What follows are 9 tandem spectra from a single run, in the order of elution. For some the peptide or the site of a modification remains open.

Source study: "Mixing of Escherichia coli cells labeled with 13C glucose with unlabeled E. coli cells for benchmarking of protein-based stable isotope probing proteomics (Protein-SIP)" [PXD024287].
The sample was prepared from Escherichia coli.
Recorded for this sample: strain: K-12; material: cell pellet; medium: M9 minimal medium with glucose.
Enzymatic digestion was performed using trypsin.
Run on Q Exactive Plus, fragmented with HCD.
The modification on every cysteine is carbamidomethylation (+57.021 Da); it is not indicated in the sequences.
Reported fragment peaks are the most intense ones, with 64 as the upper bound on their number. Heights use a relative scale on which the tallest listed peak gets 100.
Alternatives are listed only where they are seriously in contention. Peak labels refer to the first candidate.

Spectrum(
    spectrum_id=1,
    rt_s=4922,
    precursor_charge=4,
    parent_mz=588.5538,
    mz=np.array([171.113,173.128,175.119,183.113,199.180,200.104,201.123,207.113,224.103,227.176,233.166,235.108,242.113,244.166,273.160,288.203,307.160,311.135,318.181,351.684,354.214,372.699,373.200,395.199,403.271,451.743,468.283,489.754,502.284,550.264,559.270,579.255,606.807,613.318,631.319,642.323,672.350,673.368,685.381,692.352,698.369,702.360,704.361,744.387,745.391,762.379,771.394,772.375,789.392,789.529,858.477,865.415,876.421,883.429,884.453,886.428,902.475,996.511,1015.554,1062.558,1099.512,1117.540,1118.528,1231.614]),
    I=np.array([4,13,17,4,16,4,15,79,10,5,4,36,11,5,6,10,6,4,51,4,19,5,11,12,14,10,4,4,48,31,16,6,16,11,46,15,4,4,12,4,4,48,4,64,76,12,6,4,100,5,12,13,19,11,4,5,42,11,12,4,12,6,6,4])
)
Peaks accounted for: none made
Peptide: not identified

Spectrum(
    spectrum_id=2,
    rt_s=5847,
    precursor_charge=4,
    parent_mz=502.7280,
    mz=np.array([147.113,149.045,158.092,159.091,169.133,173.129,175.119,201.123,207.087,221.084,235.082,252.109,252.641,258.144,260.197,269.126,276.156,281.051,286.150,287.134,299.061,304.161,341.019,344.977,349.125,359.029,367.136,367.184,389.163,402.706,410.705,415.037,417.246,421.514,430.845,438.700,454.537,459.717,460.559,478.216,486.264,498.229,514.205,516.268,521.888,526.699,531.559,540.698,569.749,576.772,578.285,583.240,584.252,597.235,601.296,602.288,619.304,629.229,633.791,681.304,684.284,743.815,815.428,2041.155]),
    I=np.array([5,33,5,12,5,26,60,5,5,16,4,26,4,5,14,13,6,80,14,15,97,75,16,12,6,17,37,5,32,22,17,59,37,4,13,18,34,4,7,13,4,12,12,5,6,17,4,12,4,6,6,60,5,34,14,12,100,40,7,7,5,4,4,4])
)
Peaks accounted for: none made
Peptide: not identified

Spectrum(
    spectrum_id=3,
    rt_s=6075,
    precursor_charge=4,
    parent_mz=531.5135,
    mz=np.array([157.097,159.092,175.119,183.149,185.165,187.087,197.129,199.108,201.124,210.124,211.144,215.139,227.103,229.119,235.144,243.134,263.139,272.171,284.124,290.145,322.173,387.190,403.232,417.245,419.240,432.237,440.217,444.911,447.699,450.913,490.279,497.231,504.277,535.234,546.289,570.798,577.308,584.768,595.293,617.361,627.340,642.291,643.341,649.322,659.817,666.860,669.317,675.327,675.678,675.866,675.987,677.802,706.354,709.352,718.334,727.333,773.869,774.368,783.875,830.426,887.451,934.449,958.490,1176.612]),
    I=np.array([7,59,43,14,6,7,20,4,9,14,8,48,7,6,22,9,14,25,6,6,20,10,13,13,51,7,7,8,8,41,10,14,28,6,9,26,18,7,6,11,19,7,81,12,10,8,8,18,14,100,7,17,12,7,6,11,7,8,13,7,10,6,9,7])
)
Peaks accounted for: none made
Peptide: none found

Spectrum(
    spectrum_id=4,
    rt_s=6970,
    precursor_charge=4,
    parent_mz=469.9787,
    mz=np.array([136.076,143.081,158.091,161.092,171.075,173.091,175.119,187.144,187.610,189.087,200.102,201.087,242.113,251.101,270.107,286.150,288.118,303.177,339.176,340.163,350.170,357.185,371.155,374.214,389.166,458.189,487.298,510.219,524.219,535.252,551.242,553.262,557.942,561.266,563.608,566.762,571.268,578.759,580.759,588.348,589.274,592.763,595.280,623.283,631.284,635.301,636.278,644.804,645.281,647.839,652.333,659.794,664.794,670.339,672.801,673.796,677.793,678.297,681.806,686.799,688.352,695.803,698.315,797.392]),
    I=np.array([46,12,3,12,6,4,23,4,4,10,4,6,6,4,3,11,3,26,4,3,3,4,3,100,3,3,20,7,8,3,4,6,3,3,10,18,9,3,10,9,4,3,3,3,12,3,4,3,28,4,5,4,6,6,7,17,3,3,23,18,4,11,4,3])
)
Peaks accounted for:
mz,ion
136.076,Y immonium
158.091,y1-NH3
161.092,a2
171.075,b2-H2O
173.091,internal-TA
175.119,y1
187.610,y3^2
189.087,b2
200.102,internal-AQ
201.087,internal-AE
242.113,b3-H2O
251.101,internal-YS
270.107,internal-AES-H2O
286.150,y2-NH3
288.118,internal-AES
303.177,y2
350.170,internal-VYS
357.185,y3-NH3
371.155,b4-H2O
374.214,y3
389.166,b4
458.189,b5-H2O
487.298,y4
571.268,b6-H2O
588.348,y5
595.280,y10^2
670.339,b7-H2O
688.352,b7
Peptide: STAESIVYSALETLAQR, carrying a calcium ion in place of two protons (+37.947 Da) at an undetermined site
Certainty: fairly high

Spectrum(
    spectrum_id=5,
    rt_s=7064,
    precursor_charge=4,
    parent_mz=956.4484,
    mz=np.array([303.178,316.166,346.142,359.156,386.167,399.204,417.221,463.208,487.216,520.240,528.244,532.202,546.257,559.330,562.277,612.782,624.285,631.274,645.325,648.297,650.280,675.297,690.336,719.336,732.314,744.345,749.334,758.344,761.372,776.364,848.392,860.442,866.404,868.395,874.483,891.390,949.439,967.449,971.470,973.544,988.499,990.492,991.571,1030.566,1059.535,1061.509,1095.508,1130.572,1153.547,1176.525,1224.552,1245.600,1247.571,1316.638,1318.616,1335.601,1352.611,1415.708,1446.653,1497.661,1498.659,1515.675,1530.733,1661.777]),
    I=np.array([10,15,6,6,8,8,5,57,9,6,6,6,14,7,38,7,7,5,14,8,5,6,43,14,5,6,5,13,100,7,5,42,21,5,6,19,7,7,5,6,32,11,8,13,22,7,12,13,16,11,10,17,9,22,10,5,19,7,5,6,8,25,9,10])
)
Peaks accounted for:
mz,ion
303.178,y2
316.166,internal-PFA
346.142,internal-VMD
359.156,internal-TQE
386.167,internal-QEQ
463.208,y3
487.216,internal-TQEQ
520.240,b5
546.257,internal-PFATE
562.277,y4
631.274,b6-NH3
645.325,internal-PFATEV
648.297,b6
690.336,y5
719.336,b7
744.345,y6-NH3
761.372,y6
848.392,b8-H2O
860.442,y7
866.404,b8
949.439,b9-H2O
967.449,b9
971.470,y8-NH3
988.499,y8
1059.535,y9
1095.508,b10
1130.572,y10
1153.547,y21^2
1224.552,b11
1245.600,y11
1316.638,y12
1352.611,b12
1415.708,y13
1497.661,b13-H2O
1498.659,b13-NH3
1515.675,b13
1530.733,y14
1661.777,y15
Peptide: VTGFDQAFTQEQYPFATEVMDVADAAQVAQVCQR picked at isotope +2
Certainty: high

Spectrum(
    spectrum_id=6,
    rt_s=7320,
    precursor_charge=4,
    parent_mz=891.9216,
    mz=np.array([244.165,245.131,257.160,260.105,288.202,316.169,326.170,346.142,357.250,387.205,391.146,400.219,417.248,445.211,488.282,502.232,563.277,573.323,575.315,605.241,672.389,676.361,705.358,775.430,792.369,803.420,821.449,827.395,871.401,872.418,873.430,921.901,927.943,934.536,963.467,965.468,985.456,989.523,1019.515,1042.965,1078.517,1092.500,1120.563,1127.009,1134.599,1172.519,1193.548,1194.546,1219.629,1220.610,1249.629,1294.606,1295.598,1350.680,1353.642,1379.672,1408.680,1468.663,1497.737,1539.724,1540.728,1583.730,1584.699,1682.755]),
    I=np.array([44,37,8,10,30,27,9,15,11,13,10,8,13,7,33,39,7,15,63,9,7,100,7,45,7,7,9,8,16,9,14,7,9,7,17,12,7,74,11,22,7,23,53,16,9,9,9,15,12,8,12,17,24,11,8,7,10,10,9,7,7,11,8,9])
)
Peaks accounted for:
mz,ion
245.131,b2
260.105,internal-VC
288.202,y2
316.169,b3
326.170,internal-PEV
346.142,internal-MVD
387.205,b4
391.146,internal-CVM
400.219,y3-NH3
417.248,y3
445.211,internal-VMVD
488.282,y4
502.232,b5
575.315,y5
676.361,y6
775.430,y7
827.395,b8
871.401,b15^2
873.430,y8-NH3
927.943,b16^2
985.456,b17^2
989.523,y9
1042.965,b18^2
1092.500,b19^2
1120.563,y10
1172.519,b20^2
1219.629,y11
1295.598,y22-NH3^2
1379.672,y12
Peptide: MLAADPEVEEEEERLLDDVCVMVDVTSAEIR picked at isotope +2
Certainty: high

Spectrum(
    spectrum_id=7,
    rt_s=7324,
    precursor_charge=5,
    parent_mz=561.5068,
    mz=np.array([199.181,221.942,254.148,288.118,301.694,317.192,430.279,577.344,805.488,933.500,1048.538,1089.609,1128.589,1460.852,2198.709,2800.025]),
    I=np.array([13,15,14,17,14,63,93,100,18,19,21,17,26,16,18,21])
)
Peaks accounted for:
mz,ion
288.118,internal-TGE
317.192,y3
430.279,y4
577.344,y5
933.500,y8
1048.538,y9
1128.589,b10
Peptide: LKDMALEDVLIITGELDENLFLAAR picked at isotope +1
Certainty: fairly high

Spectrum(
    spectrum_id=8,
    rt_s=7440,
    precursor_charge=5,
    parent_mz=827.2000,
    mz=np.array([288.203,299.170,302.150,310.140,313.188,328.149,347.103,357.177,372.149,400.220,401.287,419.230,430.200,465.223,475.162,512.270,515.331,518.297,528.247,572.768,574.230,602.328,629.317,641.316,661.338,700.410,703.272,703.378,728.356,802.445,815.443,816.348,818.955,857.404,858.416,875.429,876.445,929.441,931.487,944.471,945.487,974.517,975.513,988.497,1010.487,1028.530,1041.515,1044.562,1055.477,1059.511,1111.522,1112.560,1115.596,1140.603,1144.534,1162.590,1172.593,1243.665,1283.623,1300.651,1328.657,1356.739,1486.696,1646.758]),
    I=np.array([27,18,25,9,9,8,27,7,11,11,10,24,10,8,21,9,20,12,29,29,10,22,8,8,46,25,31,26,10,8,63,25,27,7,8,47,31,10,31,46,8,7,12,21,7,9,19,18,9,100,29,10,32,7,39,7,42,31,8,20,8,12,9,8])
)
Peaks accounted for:
mz,ion
288.203,y2
310.140,internal-PET-H2O
313.188,internal-GALA
328.149,internal-PET
347.103,internal-CGE
357.177,internal-QLD
372.149,b3
401.287,y3
419.230,internal-SFIA
475.162,internal-CGEQ
512.270,internal-PETLA
515.331,y4
574.230,b5
641.316,internal-PETLAE
700.410,y6
703.272,b6
815.443,y7
816.348,b7
929.441,b8
944.471,y8
1055.477,b10-H2O
1059.511,y9
1144.534,b11
1172.593,y10
1283.623,y11-NH3
1300.651,y11
1328.657,b13
1646.758,y14
Peptide: NEQMAELLSGALAPETLAESFIAVCGEQLDEN(+0.98)GQNLIR
Certainty: fairly high

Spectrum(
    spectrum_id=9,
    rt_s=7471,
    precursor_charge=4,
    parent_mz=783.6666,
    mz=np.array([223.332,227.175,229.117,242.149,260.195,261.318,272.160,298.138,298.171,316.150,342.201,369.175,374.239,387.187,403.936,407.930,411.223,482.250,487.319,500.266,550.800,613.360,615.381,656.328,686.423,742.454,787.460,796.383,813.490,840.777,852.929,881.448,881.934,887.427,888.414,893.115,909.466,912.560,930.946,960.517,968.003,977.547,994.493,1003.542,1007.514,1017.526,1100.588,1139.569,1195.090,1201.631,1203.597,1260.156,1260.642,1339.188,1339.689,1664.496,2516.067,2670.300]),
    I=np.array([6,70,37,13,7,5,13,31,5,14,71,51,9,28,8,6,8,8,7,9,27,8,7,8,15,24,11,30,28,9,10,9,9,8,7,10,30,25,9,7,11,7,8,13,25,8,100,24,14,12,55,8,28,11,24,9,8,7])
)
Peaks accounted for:
mz,ion
227.175,b2
229.117,internal-ID
242.149,internal-IQ
260.195,y2
272.160,internal-LSA
298.138,internal-DLS-H2O
316.150,internal-DLS
342.201,b3
374.239,y3
387.187,internal-DLSA
487.319,y4
550.800,y10^2
613.360,b6
615.381,y5
686.423,y6
787.460,y7
796.383,y15-H2O^2
968.003,y18^2
1003.542,y9
1017.526,y19^2
1100.588,y10
1139.569,y21^2
1195.090,y22-NH3^2
1201.631,y11
1203.597,y22^2
1260.156,y23^2
1339.188,y25^2
1339.689,y25^2+i
Peptide: IIDLSAIQDEVILVAADLTPSETAQLNLK, carrying a calcium ion in place of two protons (+37.947 Da) at an undetermined site
Certainty: fairly high